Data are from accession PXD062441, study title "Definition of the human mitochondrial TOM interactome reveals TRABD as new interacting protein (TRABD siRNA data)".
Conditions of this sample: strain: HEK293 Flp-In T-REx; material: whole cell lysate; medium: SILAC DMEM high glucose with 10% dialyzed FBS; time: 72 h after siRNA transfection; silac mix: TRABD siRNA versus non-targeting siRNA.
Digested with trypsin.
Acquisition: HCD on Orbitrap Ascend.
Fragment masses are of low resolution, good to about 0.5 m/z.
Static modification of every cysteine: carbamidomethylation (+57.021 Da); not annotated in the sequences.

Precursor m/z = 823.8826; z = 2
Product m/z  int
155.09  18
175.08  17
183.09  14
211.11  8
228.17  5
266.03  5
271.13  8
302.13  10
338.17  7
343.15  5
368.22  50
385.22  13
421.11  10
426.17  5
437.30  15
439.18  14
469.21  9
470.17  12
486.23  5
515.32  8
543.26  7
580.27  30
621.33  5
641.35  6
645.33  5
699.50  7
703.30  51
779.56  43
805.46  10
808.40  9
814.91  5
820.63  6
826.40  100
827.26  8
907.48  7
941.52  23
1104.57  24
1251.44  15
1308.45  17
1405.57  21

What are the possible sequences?
AGLPGFYDPCVGEEK[Label:13C(6)15N(2)]
How sure: 0.99

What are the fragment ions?
155.09: y1, 266.03: y2-H2O, 368.22: a5, 470.17: y4, 515.32: a6, 543.26: b6, 703.30: y12(2+), 779.56: y14-H2O(2+), 808.40: y7-H2O, 814.91: parent-H2O(2+), 826.40: y7, 827.26: y7 isotope, 941.52: y8, 1104.57: y9, 1251.44: y10, 1308.45: y11, 1405.57: y12

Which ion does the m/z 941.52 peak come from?
At m/z 941.52: y8, corresponding to the last 8 residues (DPCVGEEK), charge 1+.